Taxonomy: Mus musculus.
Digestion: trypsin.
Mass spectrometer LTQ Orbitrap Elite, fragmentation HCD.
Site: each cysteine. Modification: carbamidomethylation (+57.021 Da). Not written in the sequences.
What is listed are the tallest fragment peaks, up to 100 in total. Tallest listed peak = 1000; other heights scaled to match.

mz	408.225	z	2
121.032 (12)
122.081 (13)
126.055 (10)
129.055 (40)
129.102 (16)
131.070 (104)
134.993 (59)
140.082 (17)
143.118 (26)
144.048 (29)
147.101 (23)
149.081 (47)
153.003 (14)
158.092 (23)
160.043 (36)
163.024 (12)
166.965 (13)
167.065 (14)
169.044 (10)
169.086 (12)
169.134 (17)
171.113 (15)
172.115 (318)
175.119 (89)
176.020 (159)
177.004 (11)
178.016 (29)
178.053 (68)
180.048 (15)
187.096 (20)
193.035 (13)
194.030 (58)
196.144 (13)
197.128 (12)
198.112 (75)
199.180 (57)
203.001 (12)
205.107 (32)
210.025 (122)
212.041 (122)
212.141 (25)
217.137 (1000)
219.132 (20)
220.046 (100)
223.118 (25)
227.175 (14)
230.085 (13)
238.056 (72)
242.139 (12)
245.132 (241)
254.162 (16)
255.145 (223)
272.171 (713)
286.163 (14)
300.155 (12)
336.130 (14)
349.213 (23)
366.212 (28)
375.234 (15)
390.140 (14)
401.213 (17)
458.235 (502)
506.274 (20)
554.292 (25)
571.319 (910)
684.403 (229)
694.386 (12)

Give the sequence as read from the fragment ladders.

Given a precursor m/z of 408.225 and a charge of 2+, the neutral mass equals 814.435 Da.

y ladder from the C-terminus, baseline water + proton = 19.018:
y1 175.119: +156.101 = R
y2 272.171: +97.052 = P
y3 401.213: +129.042 = E
y4 458.235: +57.022 = G
y5 571.319: +113.084 = L/I
y6 684.403: +113.084 = L/I
Going from the last y ion to the whole peptide (MH+): 131.04 = M

The matching peptide is MLIGEPR; 814.437 Da is its calculated mass. The masses do not tell L from I, so that choice is not read from the ladders.

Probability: 99%
Assigned peaks: int. IG-CO = 143.118, y1-NH3 = 158.092, int. IG = 171.113, y1 = 175.119, int. LI-CO = 199.180, a2 = 217.137, int. LI = 227.175, b2 = 245.132, y2-H2O = 254.162, y2-NH3 = 255.145, y2 = 272.171, y5++ = 286.163, int. IGE = 300.155, y3 = 401.213, y4 = 458.235, y5-NH3 = 554.292, y5 = 571.319, y6 = 684.403